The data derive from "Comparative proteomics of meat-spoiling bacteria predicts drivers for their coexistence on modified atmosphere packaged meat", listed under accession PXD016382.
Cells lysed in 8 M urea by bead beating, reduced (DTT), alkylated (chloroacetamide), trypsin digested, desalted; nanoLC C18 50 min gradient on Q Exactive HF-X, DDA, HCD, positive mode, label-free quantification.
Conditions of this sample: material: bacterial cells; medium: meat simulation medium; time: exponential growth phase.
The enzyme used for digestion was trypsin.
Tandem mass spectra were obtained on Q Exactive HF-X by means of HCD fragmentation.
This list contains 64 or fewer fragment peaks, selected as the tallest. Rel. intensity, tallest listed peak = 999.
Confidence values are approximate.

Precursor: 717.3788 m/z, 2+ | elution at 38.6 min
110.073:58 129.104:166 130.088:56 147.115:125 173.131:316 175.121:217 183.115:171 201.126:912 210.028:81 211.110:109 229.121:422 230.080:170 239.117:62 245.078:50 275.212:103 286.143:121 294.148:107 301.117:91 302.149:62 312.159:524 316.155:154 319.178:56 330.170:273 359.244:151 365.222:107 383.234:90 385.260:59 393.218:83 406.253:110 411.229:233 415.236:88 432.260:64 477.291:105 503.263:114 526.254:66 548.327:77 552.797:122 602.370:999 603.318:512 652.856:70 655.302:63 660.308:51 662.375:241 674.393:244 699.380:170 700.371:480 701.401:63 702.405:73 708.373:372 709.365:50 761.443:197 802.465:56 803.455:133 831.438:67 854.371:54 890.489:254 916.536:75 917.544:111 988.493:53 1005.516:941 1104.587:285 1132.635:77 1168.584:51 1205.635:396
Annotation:
| m/z | ion |
|---|---|
| 129.10 | y1-H2O |
| 130.09 | y1-NH3 |
| 147.12 | y1 |
| 201.13 | a2 |
| 211.11 | b2-H2O |
| 229.12 | b2 |
| 245.08 | int DE |
| 275.21 | y2 |
| 312.16 | b3-H2O |
| 316.16 | int TVD |
| 330.17 | b3 |
| 406.25 | y3 |
| 411.23 | b4-H2O |
| 477.29 | y4 |
| 503.26 | y9(2+) |
| 526.25 | b5-H2O |
| 548.33 | y5 |
| 552.80 | y10(2+) |
| 603.32 | y11(2+) |
| 652.86 | y12(2+) |
| 655.30 | b6-H2O |
| 662.38 | y6 |
| 708.37 | p-H2O(2+) |
| 761.44 | y7 |
| 890.49 | y8 |
| 988.49 | y9-NH3 |
| 1005.52 | y9 |
| 1104.59 | y10 |
| 1205.64 | y11 |
Suggested sequence: EVTVDEVNAAMKK (prob. 99%)
PTMs: none | Calculated mass: 1432.7232 Da | Error: +13.8 ppm | Intensity explained: 59% | Residues whose order the peaks leave open: none